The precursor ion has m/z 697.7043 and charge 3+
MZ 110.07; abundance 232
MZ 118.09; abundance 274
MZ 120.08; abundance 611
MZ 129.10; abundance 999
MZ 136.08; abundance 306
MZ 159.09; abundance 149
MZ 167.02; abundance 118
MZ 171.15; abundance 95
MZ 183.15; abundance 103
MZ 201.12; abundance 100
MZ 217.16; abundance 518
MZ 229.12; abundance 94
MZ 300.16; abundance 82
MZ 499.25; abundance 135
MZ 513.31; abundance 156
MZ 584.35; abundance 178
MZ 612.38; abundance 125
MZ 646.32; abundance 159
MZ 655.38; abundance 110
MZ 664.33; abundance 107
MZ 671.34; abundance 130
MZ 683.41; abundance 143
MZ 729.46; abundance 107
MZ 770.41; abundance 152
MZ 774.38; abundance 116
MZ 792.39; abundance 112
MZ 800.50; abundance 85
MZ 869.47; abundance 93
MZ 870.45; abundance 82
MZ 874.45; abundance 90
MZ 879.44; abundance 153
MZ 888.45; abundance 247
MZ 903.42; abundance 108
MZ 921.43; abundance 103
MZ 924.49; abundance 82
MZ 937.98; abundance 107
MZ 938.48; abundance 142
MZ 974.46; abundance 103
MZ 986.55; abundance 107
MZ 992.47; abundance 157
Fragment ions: 118.09: y1 | 217.16: y2 | 729.46: y7 | 800.50: y8 | 986.55: y10 | 664.33: b6 | 792.39: b7 | 921.43: b8 | 992.47: b9 | 646.32: b12 2+ | 888.45: b17 2+ | 937.98: b18 2+ | 499.25: b5-H2O | 774.38: b7-H2O | 903.42: b8-H2O | 974.46: b9-H2O | 879.44: b17-H2O 2+ | 201.12: int LD-CO | 229.12: int LD | 300.16: int ALD | 120.08: imm. F | 938.48: b18 2+ 13C
Peptide call: ESKTAFQEALDAAGDKLVVV
Posterior probability: 99%
Alternatives: none found
PTMs: none
Calculated mass: 2090.0895 Da
Precursor error: +0.7 ppm
Share of listed intensity explained: 53%
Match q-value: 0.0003
Source protein: Thioredoxin (TXN, P10599)
Residues: 6-25
Protein's organism: Homo sapiens
Precursor neutral mass: 2090.091 Da
Residues whose order the peaks leave open: E1-F6, D11-A12, G14-L17

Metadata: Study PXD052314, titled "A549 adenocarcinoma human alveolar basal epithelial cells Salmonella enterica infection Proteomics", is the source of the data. Species in the dataset: Escherichia coli and Homo sapiens. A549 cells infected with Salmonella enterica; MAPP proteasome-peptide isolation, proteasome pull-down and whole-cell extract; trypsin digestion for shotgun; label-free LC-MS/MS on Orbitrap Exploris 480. The peptides under study were measured in the absence of a protease digestion step. Setup: Orbitrap Exploris 480, HCD.